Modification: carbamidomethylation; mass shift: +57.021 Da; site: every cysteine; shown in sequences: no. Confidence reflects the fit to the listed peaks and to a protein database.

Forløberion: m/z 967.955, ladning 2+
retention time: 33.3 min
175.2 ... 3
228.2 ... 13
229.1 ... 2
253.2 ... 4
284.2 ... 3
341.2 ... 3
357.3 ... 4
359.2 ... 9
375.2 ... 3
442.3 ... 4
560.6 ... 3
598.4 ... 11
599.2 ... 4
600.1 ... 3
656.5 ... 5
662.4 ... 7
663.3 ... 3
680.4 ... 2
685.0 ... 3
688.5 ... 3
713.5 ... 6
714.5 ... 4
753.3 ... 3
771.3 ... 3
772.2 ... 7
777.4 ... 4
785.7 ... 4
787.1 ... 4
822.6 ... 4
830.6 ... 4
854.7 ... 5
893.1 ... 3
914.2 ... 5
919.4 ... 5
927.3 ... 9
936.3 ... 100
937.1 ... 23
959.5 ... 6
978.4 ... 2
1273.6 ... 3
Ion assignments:
| m/z | ion |
|---|---|
| 175.2 | y(1)+ |
| 228.2 | b(2)+ |
| 341.2 | y(3)-H2O+ |
| 357.3 | b(3)-H2O+ |
| 359.2 | y(3)+ |
| 375.2 | b(3)+ |
| 662.4 | y(5)+ |
| 663.3 | y(5)+ isotope |
| 688.5 | y(12)++ |
| 777.4 | y(6)+ |
| 1273.6 | b(12)+ |
Proposed peptides:
* VQFQGPGETVDDM[Oxidation]RPSR (prob. 99%)
Elemental formula: C80H127N25O29S
Calculated mass: 1933.8952 Da
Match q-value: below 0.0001
Protein match: Secreted antigen 85-A FbpA (fbpA, I7GAR2)
Location: 66-82
Protein's organism: Mycolicibacterium smegmatis
Residues the ladder does not order: V1-Q2, Q4-G5, P6-D11, M13-R14, P15-S16

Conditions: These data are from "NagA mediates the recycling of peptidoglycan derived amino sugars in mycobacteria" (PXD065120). The origin of the sample is Mycolicibacterium smegmatis. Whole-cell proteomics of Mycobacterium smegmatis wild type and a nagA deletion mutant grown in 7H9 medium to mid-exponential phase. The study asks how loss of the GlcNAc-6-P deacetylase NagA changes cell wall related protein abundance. The sample: material: whole cells; medium: Middlebrook 7H9; time: mid-exponential phase (OD600 0.8); genotype: wild type. Proteolytic enzyme: trypsin. For these measurements the instrument was Orbitrap Fusion. Expect fragment mass errors of up to 0.5 m/z.